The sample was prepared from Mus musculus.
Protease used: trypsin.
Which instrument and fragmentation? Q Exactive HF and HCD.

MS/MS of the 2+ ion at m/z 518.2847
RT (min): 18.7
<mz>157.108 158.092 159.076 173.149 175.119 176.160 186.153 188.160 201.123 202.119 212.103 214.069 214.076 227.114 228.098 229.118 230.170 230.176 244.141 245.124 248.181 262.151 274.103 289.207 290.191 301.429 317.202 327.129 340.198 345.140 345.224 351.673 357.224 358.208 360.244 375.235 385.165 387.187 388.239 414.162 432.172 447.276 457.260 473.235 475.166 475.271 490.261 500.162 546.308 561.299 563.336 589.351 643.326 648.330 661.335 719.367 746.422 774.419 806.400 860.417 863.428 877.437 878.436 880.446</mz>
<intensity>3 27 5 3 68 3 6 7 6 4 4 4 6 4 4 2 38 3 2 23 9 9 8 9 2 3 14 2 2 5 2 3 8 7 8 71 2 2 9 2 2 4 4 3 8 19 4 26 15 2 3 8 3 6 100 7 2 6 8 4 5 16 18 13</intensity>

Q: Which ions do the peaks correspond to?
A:
m/z 175.119: y(1)
m/z 262.151: y(2)
m/z 375.235: y(3)
m/z 490.261: y(4)
m/z 561.299: y(5)
m/z 648.330: y(6)
m/z 719.367: y(7)
m/z 317.202: b(1)
m/z 388.239: b(2)
m/z 475.271: b(3)
m/z 546.308: b(4)
m/z 661.335: b(5)
m/z 774.419: b(6)
m/z 157.108: y(1)-18
m/z 158.092: y(1)-17
m/z 244.141: y(2)-18
m/z 245.124: y(2)-17
m/z 357.224: y(3)-18
m/z 358.208: y(3)-17
m/z 473.235: y(4)-17
m/z 351.673: y(7)-17(2+)
m/z 457.260: b(3)-18
m/z 643.326: b(5)-18
m/z 289.207: a(1)
m/z 360.244: a(2)
m/z 447.276: a(3)
m/z 746.422: a(6)
m/z 159.076: internal AS
m/z 201.123: internal LS
m/z 229.118: internal DL
m/z 274.103: internal SAD
m/z 345.140: internal ASAD
m/z 387.187: internal SADL
m/z 230.170: tag ion

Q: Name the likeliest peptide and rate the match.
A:
1) [+229.1629]-SASADLSR	high